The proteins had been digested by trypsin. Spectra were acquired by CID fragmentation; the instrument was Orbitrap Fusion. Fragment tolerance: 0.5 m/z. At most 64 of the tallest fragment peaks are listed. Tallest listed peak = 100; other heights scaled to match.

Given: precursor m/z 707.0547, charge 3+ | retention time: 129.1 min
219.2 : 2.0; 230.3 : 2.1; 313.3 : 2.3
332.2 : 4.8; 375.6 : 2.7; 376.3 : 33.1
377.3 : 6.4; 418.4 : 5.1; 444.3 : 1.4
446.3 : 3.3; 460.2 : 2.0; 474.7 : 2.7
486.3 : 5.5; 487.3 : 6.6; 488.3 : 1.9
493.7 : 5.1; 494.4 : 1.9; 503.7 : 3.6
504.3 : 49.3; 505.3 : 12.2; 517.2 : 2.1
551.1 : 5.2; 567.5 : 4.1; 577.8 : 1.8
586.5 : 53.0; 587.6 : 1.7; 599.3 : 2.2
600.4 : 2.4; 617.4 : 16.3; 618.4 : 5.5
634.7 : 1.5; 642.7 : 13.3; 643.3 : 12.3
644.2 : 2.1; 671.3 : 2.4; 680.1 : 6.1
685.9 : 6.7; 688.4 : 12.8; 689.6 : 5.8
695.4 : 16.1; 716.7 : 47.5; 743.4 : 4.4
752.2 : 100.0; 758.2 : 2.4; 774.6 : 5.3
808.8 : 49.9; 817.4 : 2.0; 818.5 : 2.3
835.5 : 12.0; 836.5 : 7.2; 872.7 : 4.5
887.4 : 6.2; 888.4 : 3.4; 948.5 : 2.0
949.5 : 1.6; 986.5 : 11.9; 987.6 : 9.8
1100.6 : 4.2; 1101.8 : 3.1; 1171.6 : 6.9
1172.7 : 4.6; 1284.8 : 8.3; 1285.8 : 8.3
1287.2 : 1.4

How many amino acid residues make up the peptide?
The peptide has 15 residues.

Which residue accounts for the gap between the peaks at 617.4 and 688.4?
Spacing 71.0 -> alanine (A), residue mass 71.0.

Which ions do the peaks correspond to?
376.3 (y1), 504.3 (y2), 617.4 (y3), 688.4 (y4), 835.5 (y5), 418.4 (y5(2+)), 567.5 (y8(2+)), 887.4 (b6), 986.5 (b7), 493.7 (b7(2+)), 1100.6 (b8), 1171.6 (b9), 586.5 (b9(2+)), 1284.8 (b10), 642.7 (b10(2+)), 716.7 (b11(2+)), 752.2 (b12(2+)), 808.8 (b13(2+)), 486.3 (y2-H2O), 487.3 (y2-NH3), 600.4 (y3-NH3), 817.4 (y5-H2O), 818.5 (y5-NH3), 377.3 (y1+i), 488.3 (y2-NH3+i), 505.3 (y2+i), 618.4 (y3+i), 689.6 (y4+i), 836.5 (y5+i), 888.4 (b6+i), 1101.8 (b8+i), 1172.7 (b9+i), 1285.8 (b10+i)

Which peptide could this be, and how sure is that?
(+229.16)-ENEGDLVNAIM(+15.99)ALQK(+229.16)
Confidence: 99%

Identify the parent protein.
Nascent polypeptide-associated complex subunit alpha (PAPYR_5623, A0ABQ8UHE0), residues 199 to 213.

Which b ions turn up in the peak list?
b6, b7, b8, b9, b10, b11, b12 and b13.

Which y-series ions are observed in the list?
y1, y2, y3, y4, y5 and y8.